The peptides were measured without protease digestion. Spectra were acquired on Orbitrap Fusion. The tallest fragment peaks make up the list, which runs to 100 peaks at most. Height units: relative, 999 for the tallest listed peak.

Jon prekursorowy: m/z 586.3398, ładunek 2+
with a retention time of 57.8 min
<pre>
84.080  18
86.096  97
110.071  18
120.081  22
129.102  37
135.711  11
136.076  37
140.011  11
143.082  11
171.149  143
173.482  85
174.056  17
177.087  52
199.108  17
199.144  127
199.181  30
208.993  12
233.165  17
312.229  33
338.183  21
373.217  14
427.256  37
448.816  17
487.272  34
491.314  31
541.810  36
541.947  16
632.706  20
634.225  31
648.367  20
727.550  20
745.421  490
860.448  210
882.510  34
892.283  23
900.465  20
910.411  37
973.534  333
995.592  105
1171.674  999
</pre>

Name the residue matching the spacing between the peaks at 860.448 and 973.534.
The residue matching the gap of 113.086 is leucine or isoleucine (L/I), residue mass 113.084.

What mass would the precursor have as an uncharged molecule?
In daltons, 1170.665, from (m/z − 1.00728) × 2.

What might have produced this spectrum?
VVIDPTRTISA, secure

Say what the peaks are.
- y2 +SA, 177.087
- y6, 648.367
- y7 +P, 745.421
- y7++, 373.217
- y8 +D, 860.448
- y9 +I, 973.534
- y9++, 487.272
- b2 +VV, 199.144
- b3 +I, 312.229
- b4 +D, 427.256
- b8, 882.510
- b9 +I, 995.592
- b10++ +S, 541.810
- a2, 171.149
- p, 1171.674
- int(PT), 199.108
- immonium L/I, 86.096

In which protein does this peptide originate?
COP9 signalosome complex subunit 5 (COPS5, Q92905), residues 168 to 178.

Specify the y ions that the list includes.
y2, y6, y7, y8 and y9.